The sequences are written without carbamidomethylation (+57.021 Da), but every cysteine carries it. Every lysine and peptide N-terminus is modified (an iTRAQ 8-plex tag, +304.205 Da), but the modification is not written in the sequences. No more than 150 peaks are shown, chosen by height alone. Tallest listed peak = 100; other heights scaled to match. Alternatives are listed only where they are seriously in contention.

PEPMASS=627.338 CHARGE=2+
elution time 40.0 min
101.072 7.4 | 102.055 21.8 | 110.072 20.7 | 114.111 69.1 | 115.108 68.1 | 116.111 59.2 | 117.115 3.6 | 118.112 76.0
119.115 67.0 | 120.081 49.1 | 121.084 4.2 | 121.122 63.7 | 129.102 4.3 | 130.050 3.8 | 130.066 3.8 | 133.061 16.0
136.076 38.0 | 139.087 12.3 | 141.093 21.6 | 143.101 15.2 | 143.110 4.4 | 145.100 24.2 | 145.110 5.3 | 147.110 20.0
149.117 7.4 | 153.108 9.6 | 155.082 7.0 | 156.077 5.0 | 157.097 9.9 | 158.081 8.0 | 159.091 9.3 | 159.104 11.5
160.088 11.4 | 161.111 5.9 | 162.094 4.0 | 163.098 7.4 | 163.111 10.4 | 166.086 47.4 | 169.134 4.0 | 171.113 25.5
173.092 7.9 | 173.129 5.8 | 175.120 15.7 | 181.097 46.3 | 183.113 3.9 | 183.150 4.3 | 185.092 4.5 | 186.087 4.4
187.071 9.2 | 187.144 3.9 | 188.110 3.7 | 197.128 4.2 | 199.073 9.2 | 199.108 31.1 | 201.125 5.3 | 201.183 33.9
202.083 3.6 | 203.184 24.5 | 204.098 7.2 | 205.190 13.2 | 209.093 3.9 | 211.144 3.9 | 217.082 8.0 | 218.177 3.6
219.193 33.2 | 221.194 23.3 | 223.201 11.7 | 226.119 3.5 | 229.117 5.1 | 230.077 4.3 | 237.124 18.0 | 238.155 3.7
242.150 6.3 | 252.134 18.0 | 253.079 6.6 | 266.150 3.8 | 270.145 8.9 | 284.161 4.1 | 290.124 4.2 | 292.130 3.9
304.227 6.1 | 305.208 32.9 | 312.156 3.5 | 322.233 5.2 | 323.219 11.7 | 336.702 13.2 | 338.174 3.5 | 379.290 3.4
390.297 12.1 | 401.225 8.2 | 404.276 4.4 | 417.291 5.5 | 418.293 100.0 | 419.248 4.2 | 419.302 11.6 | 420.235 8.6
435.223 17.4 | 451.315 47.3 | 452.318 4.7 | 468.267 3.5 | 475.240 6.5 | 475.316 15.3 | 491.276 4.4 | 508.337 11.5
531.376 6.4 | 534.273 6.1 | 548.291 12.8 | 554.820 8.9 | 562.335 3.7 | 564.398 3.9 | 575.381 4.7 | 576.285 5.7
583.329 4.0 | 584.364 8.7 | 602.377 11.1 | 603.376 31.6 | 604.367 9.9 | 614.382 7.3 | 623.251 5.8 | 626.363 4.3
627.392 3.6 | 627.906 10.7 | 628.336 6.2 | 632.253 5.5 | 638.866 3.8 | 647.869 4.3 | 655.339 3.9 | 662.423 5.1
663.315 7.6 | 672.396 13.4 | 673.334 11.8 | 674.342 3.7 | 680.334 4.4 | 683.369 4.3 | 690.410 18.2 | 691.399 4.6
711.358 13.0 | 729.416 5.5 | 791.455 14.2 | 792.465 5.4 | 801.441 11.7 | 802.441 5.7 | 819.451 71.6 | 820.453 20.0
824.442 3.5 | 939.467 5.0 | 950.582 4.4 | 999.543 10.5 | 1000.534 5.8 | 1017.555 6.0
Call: LGQSEPTAF, probability 99%
Mods: only the fixed ones; Calculated monoisotopic mass: 1252.6606 Da; Bonds covered: 8 of 8; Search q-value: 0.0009; Peptide ends: one end was not made by the enzyme; Residues whose order the peaks leave open: none
Identified fragments: 101.072 = immonium Q, 102.055 = immonium E, 114.111 = reporter, 115.108 = reporter, 116.111 = reporter, 117.115 = reporter, 118.112 = reporter, 119.115 = reporter, 121.122 = reporter, 166.086 = y(1)+, 237.124 = y(2)+, 252.134 = int(PTA-H2O), 270.145 = int(PTA), 338.174 = y(3)+, 390.297 = a(1)+, 418.293 = b(1)+, 435.223 = y(4)+, 475.316 = b(2)+, 575.381 = a(3)+, 603.376 = b(3)+, 672.396 = b(4)-H2O+, 690.410 = b(4)+, 791.455 = a(5)+, 792.465 = a(5)+ isotope, 801.441 = b(5)-H2O+, 802.441 = b(5)-H2O+ isotope, 819.451 = b(5)+, 820.453 = b(5)+ isotope, 999.543 = b(7)-H2O+, 1000.534 = b(7)-NH3+, 1017.555 = b(7)+

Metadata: The biological material was derived from Penaeus vannamei. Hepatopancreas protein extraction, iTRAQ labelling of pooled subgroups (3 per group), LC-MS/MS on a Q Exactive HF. Recorded for this sample: material: hepatopancreas; treatment: white spot syndrome virus infection; time: 12 h post infection. Peptides were produced with trypsin as the protease. The instrument was Q Exactive HF.